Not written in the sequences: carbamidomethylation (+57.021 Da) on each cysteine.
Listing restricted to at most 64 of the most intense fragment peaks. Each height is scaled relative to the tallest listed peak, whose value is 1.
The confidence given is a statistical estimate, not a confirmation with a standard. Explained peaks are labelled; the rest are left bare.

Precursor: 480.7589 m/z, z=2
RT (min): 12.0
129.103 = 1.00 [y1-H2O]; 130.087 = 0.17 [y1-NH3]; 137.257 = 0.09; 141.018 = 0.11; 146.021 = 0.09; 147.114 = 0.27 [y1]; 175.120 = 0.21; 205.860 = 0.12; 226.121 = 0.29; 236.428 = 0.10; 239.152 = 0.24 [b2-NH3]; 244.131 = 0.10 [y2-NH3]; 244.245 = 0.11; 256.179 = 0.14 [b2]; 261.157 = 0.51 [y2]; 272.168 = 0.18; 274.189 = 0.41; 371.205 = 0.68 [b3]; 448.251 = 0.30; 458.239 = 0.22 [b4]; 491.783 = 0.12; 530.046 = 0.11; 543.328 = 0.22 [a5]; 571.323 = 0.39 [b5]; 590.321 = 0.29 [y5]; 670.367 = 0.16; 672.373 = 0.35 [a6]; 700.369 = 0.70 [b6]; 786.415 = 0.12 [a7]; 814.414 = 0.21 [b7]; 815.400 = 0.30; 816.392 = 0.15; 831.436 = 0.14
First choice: VRN[Deamidated]SIENK, 99%
Modified residues: deamidation on N3 | Formula: C39H69N13O15 | Error: -0.4 ppm | Share of listed intensity explained: 65% | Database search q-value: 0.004 | Organism: Trichoplusia ni | Neutral mass: 959.503 Da | Order taken from the database: V1-R2

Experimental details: Biological source: Trichoplusia ni. Recorded for this sample: strain: High Five cells; material: purified recombinant human UBR4/KCMF1/CALM1 complex with copurified insect proteins; extract: HisTrap affinity and size-exclusion purification. Enzymatic digestion was performed using trypsin. Which instrument and fragmentation? Orbitrap Exploris 480 and HCD.